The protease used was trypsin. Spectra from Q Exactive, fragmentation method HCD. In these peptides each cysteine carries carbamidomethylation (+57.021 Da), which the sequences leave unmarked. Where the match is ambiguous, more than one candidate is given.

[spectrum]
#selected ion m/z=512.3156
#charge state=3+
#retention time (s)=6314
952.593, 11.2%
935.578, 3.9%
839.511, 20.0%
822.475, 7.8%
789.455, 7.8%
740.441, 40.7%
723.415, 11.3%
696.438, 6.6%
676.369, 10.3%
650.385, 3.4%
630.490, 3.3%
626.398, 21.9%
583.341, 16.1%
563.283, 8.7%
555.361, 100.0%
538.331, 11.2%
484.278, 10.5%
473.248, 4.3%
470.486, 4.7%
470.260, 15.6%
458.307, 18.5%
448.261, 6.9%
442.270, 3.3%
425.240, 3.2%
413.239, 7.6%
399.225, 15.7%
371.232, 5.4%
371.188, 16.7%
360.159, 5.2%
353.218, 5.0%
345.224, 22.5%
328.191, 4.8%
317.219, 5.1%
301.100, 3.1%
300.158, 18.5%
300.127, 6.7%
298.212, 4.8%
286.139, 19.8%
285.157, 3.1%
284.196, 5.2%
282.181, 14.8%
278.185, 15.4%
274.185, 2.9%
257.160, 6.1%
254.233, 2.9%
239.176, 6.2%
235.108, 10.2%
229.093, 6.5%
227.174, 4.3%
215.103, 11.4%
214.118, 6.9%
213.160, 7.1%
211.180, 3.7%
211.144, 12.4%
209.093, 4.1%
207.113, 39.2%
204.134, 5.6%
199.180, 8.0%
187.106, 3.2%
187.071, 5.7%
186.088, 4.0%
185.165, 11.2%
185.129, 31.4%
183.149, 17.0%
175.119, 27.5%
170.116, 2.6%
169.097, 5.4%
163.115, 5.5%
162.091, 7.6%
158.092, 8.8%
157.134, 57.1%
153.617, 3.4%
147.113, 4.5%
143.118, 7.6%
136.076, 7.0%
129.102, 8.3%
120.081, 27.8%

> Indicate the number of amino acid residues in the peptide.
15 amino acid residues.

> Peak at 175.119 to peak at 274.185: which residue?
Subtraction gives 99.066, which matches the residue mass of valine (V) (99.068).

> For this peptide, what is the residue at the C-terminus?
Arginine, symbol R.

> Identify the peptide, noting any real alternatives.
ALVDAIIVNAPIAVR
Match probability: 99%

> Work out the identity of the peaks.
y1	175.12
y2	274.19
y3	345.22
y4	458.31
y5	555.36
y5++	278.19
y6	626.40
y7	740.44
y8	839.51
y9	952.59
b2	185.13
b3	284.20
b4	399.23
b5	470.26
b6	583.34
b7	696.44
y1-NH3	158.09
y2-NH3	257.16
y5-NH3	538.33
y7-NH3	723.42
y8-NH3	822.48
y9-NH3	935.58
a2	157.13
a4	371.23
AP internal	169.10
PI-CO internal	183.15
LV-CO internal	185.17
NA internal	186.09
DA internal	187.07
VD-CO internal	187.11
II-CO internal	199.18
PI internal	211.14
LV internal	213.16
VN internal	214.12
VD internal	215.10
II internal	227.17
API internal	282.18
VNA internal	285.16
VDA internal	286.14
AII internal	298.21
APIA internal	353.22
DAII internal	413.24

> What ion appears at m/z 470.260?
m/z 470.260 = b5; the first 5 residues (ALVDA), charge 1+.